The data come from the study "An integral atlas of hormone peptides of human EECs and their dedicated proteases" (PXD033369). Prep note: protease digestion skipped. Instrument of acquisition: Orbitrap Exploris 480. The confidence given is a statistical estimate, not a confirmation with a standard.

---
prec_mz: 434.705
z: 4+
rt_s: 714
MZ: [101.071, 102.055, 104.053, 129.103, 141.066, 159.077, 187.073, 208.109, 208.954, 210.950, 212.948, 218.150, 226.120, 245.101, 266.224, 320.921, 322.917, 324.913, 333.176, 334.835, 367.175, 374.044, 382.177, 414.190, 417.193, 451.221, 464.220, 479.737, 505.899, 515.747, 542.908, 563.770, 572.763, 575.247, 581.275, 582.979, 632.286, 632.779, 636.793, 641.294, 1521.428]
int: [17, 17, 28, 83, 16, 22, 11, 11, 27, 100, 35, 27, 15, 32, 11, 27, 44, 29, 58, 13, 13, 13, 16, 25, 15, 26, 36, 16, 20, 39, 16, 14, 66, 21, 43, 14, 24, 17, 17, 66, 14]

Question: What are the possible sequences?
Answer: GEGHHRVQENQMDKA [99%]

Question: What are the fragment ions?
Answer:
218.15	y(2)
333.18	y(3)
464.22	y(4)
187.07	b(2)
451.22	b(8)++
515.75	b(9)++
572.76	b(10)++
382.18	b(10)+++
636.79	b(11)++
575.25	y(5)-NH3
159.08	a(2)
101.07	Imm-Q
102.06	Imm-E
104.05	Imm-M

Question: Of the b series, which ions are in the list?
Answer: b2, b8, b9, b10 and b11.

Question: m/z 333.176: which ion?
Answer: Ion: y(3). m/z: 333.176. Corresponds to the last 3 residues (DKA), charge 1+.

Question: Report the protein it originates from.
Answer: Secretogranin-1 (CHGB, P05060), residues 442 to 456.